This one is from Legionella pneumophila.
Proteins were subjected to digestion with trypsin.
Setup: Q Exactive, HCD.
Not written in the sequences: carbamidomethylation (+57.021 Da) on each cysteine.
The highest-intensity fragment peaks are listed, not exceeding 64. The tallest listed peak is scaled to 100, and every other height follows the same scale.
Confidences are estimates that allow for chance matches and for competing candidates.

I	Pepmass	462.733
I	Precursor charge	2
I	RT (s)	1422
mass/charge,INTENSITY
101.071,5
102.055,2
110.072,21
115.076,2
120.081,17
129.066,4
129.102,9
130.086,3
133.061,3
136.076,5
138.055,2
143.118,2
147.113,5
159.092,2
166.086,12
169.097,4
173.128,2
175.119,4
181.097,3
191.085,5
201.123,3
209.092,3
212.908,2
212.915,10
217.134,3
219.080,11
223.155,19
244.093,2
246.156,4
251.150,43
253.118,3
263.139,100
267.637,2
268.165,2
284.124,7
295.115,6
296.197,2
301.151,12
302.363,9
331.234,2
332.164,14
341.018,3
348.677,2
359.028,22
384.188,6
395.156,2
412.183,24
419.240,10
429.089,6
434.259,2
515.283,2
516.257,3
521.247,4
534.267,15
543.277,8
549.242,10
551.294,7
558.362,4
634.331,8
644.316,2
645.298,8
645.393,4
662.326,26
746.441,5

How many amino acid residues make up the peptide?
Length: 8 residues.

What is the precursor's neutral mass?
Result 923.451 Da; calc: (m/z − 1.00728) × 2.

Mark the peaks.
101.071 -> Imm-Q, 110.072 -> Imm-H, 120.081 -> Imm-F, 166.086 -> y1, 169.097 -> int. PA, 223.155 -> a2, 244.093 -> int. DQ, 251.150 -> b2, 263.139 -> y2, 267.637 -> b5++, 284.124 -> int. PAD, 412.183 -> int. PADQ, 419.240 -> b4, 516.257 -> b5-H2O, 534.267 -> b5, 634.331 -> a6, 644.316 -> b6-H2O, 645.298 -> b6-NH3, 662.326 -> b6

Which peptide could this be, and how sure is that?
HLPADQPF 95%

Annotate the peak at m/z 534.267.
You are looking at b5 at m/z 534.267, which corresponds to the first 5 residues (HLPAD), charge 1+.